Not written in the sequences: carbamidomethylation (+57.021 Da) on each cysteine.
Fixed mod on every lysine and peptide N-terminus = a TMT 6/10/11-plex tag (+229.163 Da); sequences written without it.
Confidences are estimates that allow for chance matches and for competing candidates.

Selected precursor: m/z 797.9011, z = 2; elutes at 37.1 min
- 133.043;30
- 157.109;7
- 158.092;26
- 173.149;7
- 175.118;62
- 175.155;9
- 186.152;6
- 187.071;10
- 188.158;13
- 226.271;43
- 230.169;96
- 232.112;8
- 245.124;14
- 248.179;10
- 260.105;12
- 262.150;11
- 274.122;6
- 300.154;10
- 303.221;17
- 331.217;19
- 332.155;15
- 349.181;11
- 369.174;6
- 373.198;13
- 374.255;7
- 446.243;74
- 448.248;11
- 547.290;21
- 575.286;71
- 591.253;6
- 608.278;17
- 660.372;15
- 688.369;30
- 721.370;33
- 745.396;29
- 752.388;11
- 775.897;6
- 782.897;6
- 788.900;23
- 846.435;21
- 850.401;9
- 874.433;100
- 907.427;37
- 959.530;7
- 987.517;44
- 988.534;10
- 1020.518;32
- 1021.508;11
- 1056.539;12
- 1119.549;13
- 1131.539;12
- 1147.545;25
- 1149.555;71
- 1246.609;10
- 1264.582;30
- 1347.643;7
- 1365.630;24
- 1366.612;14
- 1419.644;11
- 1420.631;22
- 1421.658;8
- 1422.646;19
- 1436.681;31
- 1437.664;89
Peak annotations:
175.118 y1+ +R
262.150 y2+ +S
349.181 y3+ +S
448.248 y4+ +V
608.278 y5+ +C
721.370 y6+ +I
850.401 y7+ +E
907.427 y8+ +G
1020.518 y9+ +I
1149.555 y10+ +E
1264.582 y11+ +D
331.217 b1+ +T
446.243 b2+ +D
575.286 b3+ +E
688.369 b4+ +I
745.396 b5+ +G
874.433 b6+ +E
987.517 b7+ +I
1147.545 b8+ +C
1246.609 b9+ +V
157.109 y1-H2O+
158.092 y1-NH3+
245.124 y2-NH3+
332.155 y3-NH3+
591.253 y5-NH3+
1131.539 y10-H2O+
303.221 a1+
547.290 a3+
660.372 a4+
846.435 a6+
1119.549 a8+
788.900 parent-H2O++
187.071 int(GE)
232.112 int(CV-CO)
260.105 int(CV)
274.122 int(IC)
300.154 int(EIG)
133.043 imm C(cam)
230.169 intact tag
First choice: TDEIGEICVSSR - secure
Modified residues: only the fixed ones
Monoisotopic mass: 1593.7871 Da
Mass error: +0.3 ppm
Matched intensity: 73%
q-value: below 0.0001
Protein match: Disco-interacting protein 2 homolog B (DIP2B, Q9P265)
Location: 746-757
Organism: Homo sapiens
Neutral mass: 1593.788 Da
Residues whose order the peaks leave open: none

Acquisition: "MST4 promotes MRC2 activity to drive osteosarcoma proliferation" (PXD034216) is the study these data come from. Organism of origin: Homo sapiens. Protein digestion was performed with trypsin. Spectra were acquired by HCD fragmentation; the instrument was Orbitrap Fusion.